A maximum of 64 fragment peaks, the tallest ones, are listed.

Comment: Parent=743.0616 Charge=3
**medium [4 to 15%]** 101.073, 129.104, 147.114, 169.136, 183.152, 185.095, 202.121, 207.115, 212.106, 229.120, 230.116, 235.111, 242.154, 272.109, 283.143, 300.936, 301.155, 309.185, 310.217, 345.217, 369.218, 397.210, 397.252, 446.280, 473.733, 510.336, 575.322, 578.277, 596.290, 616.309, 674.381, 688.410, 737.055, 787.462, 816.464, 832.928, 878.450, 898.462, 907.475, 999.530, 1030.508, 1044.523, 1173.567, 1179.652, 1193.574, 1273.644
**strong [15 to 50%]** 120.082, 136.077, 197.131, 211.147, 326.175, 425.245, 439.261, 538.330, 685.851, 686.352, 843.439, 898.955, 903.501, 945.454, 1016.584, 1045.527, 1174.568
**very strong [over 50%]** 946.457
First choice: QTALQGGFSSAYLSQIENGKK
Match probability: 0.99
Runners-up: nothing close
Calculated mass: 2226.1281 Da
Mass error: +15.7 ppm
Explained intensity: 34%
Backbone bonds with an ion: 12 of 20
Protein: Helix-turn-helix transcriptional regulator (KII88_09005, A0AB35G1I0)
Location: 24-44
Species: Leuconostoc gelidum
Residues whose order the peaks leave open: Q1-T2, G6-A11, N18-K20
Assignments: 147.114 (y(1) +K) | 446.280 (y(4) +NGK) | 575.322 (y(5) +E) | 688.410 (y(6) +I) | 816.464 (y(7) +Q) | 903.501 (y(8) +S) | 1016.584 (y(9) +L) | 1179.652 (y(10) +Y) | 843.439 (y(16) 2+) | 907.475 (y(17) 2+ +Q) | 999.530 (y(19) 2+ +AL) | 230.116 (b(2) +QT) | 301.155 (b(3) +A) | 129.104 (y(1)-H2O) | 898.462 (y(17)-H2O 2+) | 898.955 (y(17)-NH3 2+) | 212.106 (b(2)-H2O) | 283.143 (b(3)-H2O) | 397.210 (b(4)-NH3) | 1030.508 (b(11)-H2O) | 1193.574 (b(12)-H2O) | 101.073 (a(1)) | 202.121 (a(2)) | 737.055 (p-H2O 3+) | 120.082 (imm(F)) | 136.077 (imm(Y))
Probably mixed in: IPVEVPETEWAGR (2+), giving 211.147 (b(2)) | 310.217 (b(3)) | 439.261 (b(4)) | 538.330 (b(5)) | 945.454 (y(8)) | 1044.523 (y(9)) | 1173.567 (y(10))

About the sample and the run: Experimental condition: material: bacterial cells; medium: meat simulation medium; time: exponential growth phase. Digestion enzyme: trypsin. Measured on Q Exactive HF-X (HCD).